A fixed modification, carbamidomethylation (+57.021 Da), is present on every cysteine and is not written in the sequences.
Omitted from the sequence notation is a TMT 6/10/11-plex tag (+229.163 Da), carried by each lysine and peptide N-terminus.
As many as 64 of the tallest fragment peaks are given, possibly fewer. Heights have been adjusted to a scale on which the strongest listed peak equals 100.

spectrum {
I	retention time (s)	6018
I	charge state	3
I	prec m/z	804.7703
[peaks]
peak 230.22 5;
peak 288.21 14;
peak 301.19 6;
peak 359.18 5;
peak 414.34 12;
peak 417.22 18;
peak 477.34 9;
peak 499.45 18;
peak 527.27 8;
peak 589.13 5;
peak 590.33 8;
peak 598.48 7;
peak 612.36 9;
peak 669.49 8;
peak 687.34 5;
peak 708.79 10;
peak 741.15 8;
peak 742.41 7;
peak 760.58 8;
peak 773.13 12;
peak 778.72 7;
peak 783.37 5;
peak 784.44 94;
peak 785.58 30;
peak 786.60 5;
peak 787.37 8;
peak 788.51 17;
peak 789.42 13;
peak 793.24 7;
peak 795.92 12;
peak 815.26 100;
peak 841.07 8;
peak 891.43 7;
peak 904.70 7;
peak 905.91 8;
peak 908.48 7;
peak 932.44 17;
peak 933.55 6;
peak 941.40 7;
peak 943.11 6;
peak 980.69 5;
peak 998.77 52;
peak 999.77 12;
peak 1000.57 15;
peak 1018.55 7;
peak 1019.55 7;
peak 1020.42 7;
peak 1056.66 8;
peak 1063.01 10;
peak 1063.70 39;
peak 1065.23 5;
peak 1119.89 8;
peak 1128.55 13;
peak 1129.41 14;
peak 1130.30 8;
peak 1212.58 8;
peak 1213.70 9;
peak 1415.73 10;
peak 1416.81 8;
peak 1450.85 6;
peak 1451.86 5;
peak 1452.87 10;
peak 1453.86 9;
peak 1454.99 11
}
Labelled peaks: 288.21 [y2 +LR], 417.22 [y3 +E], 932.44 [y8], 1415.73 [y12], 708.79 [y12++], 815.26 [y14++ +GR], 1056.66 [y19++], 301.19 [b1 +A], 414.34 [b2 +I], 527.27 [b3 +L], 598.48 [b4 +A], 669.49 [b5 +A], 612.36 [b10++], 741.15 [b12++ +QE], 841.07 [b14++ +SL], 891.43 [b15++ +T], 998.77 [b17++ +VD], 1063.01 [b18++ +E], 499.45 [b8++ or a3], 784.44 [b6 or b13++], 933.55 [y8 isotope], 1416.81 [y12 isotope]
Peptide: AILAADGRPEQESLTVDELR
Confidence: 0.99
PTMs: only the fixed ones
Monoisotopic mass: 2411.2859 Da
Precursor mass error: +1.3 ppm
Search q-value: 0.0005
From protein: EamA family transporter (PAPYR_3150, A0ABQ8US32)
Residues: 1787-1806
Order taken from the database: G7-R8, P9-E10, Q11-E12, S13-L14, V16-D17, L19-R20

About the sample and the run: Sample from Paratrimastix pyriformis. Recorded for this sample: material: cells; tmt channels: differential centrifugation subcellular fractions (LOPIT). The digest was prepared with trypsin. The instrument in this experiment was Orbitrap Fusion; ions were fragmented by CID. Low-resolution MS/MS; allow 0.5 m/z on fragment masses.